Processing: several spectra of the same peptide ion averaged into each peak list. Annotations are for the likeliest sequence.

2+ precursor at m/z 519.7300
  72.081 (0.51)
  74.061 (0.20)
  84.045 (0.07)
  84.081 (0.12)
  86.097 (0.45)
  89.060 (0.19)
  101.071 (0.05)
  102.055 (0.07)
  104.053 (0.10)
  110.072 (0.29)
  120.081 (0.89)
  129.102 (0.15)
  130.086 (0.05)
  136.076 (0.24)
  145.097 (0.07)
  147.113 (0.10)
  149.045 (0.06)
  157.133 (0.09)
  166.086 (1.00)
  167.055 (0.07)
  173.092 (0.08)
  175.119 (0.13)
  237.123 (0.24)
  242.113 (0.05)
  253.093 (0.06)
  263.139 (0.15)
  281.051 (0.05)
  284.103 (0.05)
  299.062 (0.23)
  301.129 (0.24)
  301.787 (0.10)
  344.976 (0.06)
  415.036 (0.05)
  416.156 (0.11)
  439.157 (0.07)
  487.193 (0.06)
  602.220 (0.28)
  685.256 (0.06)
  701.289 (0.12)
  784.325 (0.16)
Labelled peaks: y1 +F 166.086; y2 +A 237.123; b2 +YH 301.129; b3 +D 416.156; b4 +A 487.193; b5 +D 602.220; b6 +V 701.289; b7-H2O 784.325; int(TA-CO) 145.097; int(TA) 173.092; int(HD) 253.093; int(HDAD) 439.157; immonium V 72.081; immonium T 74.061; immonium H 110.072; immonium F 120.081; immonium Y 136.076
Likeliest peptide: YHDADVTAF
Confidence: secure, 99%
Modifications: none; Molecular formula: C47H63N11O16; Theoretical neutral mass: 1037.4454 Da; Intensity explained: 65%; Backbone bonds with an ion: 7 of 8; Organism: Escherichia coli

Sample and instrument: Sample: Escherichia coli. Acquired with HCD fragmentation.